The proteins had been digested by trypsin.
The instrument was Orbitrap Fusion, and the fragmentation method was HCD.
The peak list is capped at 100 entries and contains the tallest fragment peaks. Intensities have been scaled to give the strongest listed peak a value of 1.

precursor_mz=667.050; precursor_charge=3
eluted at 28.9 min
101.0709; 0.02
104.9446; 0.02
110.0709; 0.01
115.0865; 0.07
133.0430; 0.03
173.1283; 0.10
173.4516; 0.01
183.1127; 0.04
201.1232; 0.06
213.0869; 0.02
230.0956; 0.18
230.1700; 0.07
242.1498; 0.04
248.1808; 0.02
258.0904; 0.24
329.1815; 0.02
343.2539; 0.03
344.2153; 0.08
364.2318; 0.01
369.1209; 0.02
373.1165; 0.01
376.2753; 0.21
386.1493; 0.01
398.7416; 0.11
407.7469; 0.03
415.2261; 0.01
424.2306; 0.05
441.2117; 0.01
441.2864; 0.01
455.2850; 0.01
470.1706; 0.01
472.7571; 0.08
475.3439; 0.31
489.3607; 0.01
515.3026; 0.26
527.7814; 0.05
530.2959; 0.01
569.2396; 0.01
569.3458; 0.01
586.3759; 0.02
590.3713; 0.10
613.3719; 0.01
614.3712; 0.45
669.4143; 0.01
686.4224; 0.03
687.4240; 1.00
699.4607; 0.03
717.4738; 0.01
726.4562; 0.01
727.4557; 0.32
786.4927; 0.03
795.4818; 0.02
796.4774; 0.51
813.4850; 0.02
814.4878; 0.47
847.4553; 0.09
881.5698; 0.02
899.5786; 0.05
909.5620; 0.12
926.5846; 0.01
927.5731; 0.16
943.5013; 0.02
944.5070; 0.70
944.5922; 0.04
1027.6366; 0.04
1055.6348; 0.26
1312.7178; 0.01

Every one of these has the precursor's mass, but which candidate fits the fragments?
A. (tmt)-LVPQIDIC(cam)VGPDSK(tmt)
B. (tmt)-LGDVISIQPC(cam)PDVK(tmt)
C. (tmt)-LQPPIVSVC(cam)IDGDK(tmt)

Candidate B, (tmt)-LGDVISIQPC(cam)PDVK(tmt).

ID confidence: confident
Annotation:
687.4240 y4
944.5070 y6
796.4774 b6-H2O
814.4878 b6
614.3712 b4
727.4557 b5
475.3439 y2
1055.6348 b8
515.3026 b3
258.0904 PC(cam) internal
376.2753 y1
230.0956 PC(cam)-CO internal
927.5731 b7
909.5620 b7-H2O
173.1283 IS-CO internal
590.3713 y3
847.4553 y5
472.7571 y6++
344.2153 y4++
230.1700 intact tag
201.1232 IS internal
424.2306 y5++
527.7814 y7-H2O++
899.5786 a7
183.1127 IS-H2O internal
1027.6366 a8
242.1498 IQ internal
133.0430 imm(C(cam))
699.4607 a5
786.4927 a6
343.2539 b1
586.3759 a4
213.0869 PD internal
101.0709 imm(Q)
329.1815 SIQ internal
470.1706 PC(cam)PD internal
373.1165 C(cam)PD internal
415.2261 y5-H2O++
669.4143 y4-H2O
386.1493 QPC(cam) internal
1312.7178 b10
569.2396 PC(cam)PDV internal